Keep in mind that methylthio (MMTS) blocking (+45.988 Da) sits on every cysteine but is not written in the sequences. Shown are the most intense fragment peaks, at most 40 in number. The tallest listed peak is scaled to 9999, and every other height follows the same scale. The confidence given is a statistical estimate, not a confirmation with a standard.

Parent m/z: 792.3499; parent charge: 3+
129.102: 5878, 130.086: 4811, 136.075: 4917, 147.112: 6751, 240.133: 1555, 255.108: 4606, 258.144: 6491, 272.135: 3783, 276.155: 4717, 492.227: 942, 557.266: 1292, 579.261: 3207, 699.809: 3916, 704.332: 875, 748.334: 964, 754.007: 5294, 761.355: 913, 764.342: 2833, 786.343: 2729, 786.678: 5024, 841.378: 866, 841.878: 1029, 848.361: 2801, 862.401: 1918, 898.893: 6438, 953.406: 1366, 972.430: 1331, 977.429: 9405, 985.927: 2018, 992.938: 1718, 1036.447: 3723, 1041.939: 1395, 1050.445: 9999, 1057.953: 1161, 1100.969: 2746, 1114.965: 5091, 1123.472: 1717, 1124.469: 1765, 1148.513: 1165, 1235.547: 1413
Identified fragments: 147.112 is y1 +K, 276.155 is y2 +E, 492.227 is y4 +SE, 579.261 is y5 +S, 848.361 is y8 +PGD, 1148.513 is y11 +SGR, 1235.547 is y12 +S, 699.809 is y13^2+ +Y, 953.406 is y18^2+, 754.007 is y21^3+ +RPT, 272.135 is b2 +DR, 557.266 is b5 +PTS, 704.332 is b6 +F, 761.355 is b7 +G, 862.401 is b8 +T, 977.429 is b9 +D, 764.342 is b14^2+, 841.378 is b16^2+ +PG, 898.893 is b17^2+ +D, 985.927 is b19^2+ +SS, 1050.445 is b20^2+ +E, 1114.965 is b21^2+ +E, 129.102 is y1-18, 130.086 is y1-17, 258.144 is y2-18, 255.108 is b2-17, 1123.472 is b10-17, 1041.939 is b20-17^2+, 786.343 is precursor-18^3+, 786.678 is precursor-17^3+, 136.075 is Imm-Y, 841.878 is b16^2+ 13C, 1124.469 is b10-17 13C
Interpretation: DRPTSFGTDYSSGRPGDSSEEK
Chance of being right: 0.99
Molecular formula: C97H147N29O41
Theoretical neutral mass: 2374.0309 Da
Precursor mass error: -1.3 ppm
Bonds covered: 17 of 21
Measured neutral mass: 2374.028 Da

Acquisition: Biological source: Marchantia polymorpha. The proteins were cleaved with trypsin. Instrument used: Orbitrap Exploris 480. Fragmentation used: HCD.